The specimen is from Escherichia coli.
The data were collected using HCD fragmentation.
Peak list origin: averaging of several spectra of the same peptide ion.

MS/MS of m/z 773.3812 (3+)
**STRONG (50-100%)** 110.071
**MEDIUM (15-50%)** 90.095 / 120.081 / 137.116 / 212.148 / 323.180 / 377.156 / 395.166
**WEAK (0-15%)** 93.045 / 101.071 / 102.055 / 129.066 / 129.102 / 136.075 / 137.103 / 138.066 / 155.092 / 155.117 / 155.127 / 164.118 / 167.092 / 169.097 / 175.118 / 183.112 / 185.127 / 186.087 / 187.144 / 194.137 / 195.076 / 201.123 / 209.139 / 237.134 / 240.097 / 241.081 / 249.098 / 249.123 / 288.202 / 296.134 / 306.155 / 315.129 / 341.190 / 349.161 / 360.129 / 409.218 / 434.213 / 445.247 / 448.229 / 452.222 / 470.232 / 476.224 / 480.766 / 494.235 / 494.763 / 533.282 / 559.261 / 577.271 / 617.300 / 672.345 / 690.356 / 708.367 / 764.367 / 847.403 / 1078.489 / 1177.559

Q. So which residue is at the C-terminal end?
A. Lysine (K)

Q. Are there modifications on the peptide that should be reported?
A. Yes. On the peptide: a heavy SILAC label on K20.

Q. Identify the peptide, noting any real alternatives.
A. EQHVTIPAHQVNAEFFEEGK[Label:13C(6)15N(2)]
Assignment confidence: 99%

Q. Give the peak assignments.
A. y1 +K[Label:13C(6)15N(2)] (155.127) | y2 +G (212.148) | y3 +E (341.190) | y4 +E (470.232) | y5 +F (617.300) | y6 +F (764.367) | y9 +NAE (1078.489) | y10 +V (1177.559) | b3 +EQH (395.166) | b4 +V (494.235) | b6 +TI (708.367) | y1-H2O (137.116) | y2-H2O (194.137) | y3-H2O (323.180) | y4-H2O (452.222) | b2-H2O (240.097) | b2-NH3 (241.081) | b3-H2O (377.156) | b4-H2O (476.224) | b5-H2O (577.271) | b6-H2O (690.356) | a1 (102.055) | PA internal (169.097) | VT-H2O internal (183.112) | NA internal (186.087) | VT internal (201.123) | HV-CO internal (209.139) | HV internal (237.134) | PAH internal (306.155) | NAE internal (315.129) | PAHQ internal (434.213) | PAHQV internal (533.282) | imm(Q) (101.071) | imm(H) (110.071) | imm(F) (120.081)

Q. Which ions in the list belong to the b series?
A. b3, b4 and b6.

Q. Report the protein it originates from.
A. Glutamine synthetase (glnA, P0A9C5), residues 29 to 48.